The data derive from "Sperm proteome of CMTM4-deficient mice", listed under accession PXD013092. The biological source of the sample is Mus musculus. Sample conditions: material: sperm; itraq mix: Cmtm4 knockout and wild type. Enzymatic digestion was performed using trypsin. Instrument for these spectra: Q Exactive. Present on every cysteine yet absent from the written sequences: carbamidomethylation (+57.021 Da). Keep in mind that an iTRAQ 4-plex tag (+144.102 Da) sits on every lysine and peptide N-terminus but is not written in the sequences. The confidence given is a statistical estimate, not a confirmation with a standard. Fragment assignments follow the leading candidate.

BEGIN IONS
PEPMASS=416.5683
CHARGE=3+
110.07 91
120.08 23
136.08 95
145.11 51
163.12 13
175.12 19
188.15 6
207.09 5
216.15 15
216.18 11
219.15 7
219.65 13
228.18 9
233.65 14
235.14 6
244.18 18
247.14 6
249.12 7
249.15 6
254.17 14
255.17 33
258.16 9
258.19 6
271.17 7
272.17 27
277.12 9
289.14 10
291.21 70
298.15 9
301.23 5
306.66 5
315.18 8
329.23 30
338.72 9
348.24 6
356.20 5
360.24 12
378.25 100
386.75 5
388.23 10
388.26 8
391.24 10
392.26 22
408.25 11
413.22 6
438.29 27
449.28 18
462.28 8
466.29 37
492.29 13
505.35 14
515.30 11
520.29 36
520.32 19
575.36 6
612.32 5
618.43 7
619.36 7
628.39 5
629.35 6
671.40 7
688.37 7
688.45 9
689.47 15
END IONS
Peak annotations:
y1: 291.21
y3: 515.30
y3 2+: 258.16
y4: 629.35
y4 2+: 315.18
b3: 520.29
b4: 619.36
y3-H2O 2+: 249.15
y4-NH3: 612.32
y4-NH3 2+: 306.66
y5-NH3 2+: 356.20
y6-H2O 2+: 413.22
a3: 492.29
immonium H: 110.07
immonium F: 120.08
tag ion: 145.11
Suggested sequence: FLDVNSHK
Certainty: 0.75
Other contenders: FLDVNHSK (prob. 0.05)
The order of two neighbouring residues is in doubt.